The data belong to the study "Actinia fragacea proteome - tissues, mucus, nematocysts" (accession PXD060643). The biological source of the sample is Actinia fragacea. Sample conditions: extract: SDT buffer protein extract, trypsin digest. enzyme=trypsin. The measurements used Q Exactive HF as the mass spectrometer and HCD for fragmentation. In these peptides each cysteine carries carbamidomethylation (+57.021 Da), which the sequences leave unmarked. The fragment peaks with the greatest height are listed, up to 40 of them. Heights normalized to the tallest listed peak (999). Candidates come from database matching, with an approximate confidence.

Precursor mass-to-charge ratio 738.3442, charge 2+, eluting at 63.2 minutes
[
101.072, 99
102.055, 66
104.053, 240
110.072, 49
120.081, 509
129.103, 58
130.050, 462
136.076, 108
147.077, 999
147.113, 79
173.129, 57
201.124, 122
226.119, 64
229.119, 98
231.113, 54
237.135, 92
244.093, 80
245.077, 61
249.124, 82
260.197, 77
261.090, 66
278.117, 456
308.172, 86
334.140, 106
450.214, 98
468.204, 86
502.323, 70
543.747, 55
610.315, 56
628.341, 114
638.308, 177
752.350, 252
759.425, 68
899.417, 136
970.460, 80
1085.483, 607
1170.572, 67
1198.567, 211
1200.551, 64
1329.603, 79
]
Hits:
1. VHACGLNFADLMQ 0.99
Mods: only the fixed ones
Molecular formula: C63H98N18O19S2
Calculated monoisotopic mass: 1474.6697 Da
Error: +2.8 ppm
Protein: Synaptic vesicle membrane protein VAT-1 homolog (LOC116295166, A0A6P8I1L8)
Identified fragments: 101.072 Q immonium; 104.053 M immonium; 110.072 H immonium; 120.081 F immonium; 130.050 y1-NH3; 147.077 y1; 201.124 internal DL-CO; 229.119 internal DL; 237.135 b2; 261.090 y2-NH3; 278.117 y2; 308.172 b3; 334.140 internal FAD; 450.214 b8^2; 468.204 b4; 610.315 a6; 638.308 b6; 752.350 b7; 899.417 b8; 970.460 b9; 1085.483 b10; 1170.572 a11; 1198.567 b11; 1329.603 b12